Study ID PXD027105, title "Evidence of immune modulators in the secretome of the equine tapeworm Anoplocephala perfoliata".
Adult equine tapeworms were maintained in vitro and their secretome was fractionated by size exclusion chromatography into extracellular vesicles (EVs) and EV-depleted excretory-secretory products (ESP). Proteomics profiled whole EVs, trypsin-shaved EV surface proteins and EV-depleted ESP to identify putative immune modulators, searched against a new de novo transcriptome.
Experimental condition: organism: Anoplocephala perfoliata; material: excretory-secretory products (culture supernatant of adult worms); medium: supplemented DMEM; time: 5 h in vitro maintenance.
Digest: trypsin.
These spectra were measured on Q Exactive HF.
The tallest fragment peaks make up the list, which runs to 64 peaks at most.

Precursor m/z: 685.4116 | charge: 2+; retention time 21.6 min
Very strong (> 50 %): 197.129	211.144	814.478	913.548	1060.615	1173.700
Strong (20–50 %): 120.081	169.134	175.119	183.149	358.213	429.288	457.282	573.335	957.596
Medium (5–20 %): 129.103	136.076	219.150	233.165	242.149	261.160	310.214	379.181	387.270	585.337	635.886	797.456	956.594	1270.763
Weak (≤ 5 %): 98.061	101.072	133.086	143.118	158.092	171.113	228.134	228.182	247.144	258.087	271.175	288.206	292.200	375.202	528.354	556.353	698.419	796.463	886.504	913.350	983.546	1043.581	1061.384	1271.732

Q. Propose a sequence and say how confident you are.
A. VPLFVQIGEVIR
Probability: 99%

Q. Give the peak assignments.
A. 101.072 -> immonium Q, 120.081 -> immonium F, 143.118 -> IG-CO internal, 158.092 -> y1-NH3, 169.134 -> a2, 171.113 -> IG internal, 175.119 -> y1, 183.149 -> PL-CO internal, 197.129 -> b2, 211.144 -> PL internal, 219.150 -> FV-CO internal, 228.134 -> VQ internal, 233.165 -> LF-CO internal, 242.149 -> QI internal, 247.144 -> FV internal, 261.160 -> LF internal, 271.175 -> y2-NH3, 288.206 -> y2, 292.200 -> b3-H2O, 310.214 -> b3, 358.213 -> PLF internal, 375.202 -> FVQ internal, 387.270 -> y3, 429.288 -> a4, 457.282 -> b4, 528.354 -> a5, 556.353 -> b5, 573.335 -> y5, 585.337 -> PLFVQ internal, 635.886 -> y11++, 698.419 -> PLFVQI internal, 796.463 -> y7-H2O, 797.456 -> y7-NH3, 814.478 -> y7, 913.548 -> y8, 983.546 -> b9, 1043.581 -> y9-NH3, 1060.615 -> y9, 1173.700 -> y10, 1270.763 -> y11

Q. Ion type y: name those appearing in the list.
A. y1, y2, y3, y5, y7, y8, y9, y10 and y11.

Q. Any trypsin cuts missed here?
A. Zero missed sites.

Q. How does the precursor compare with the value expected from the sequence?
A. Theoretical m/z 685.4137; mass error -3.1 ppm.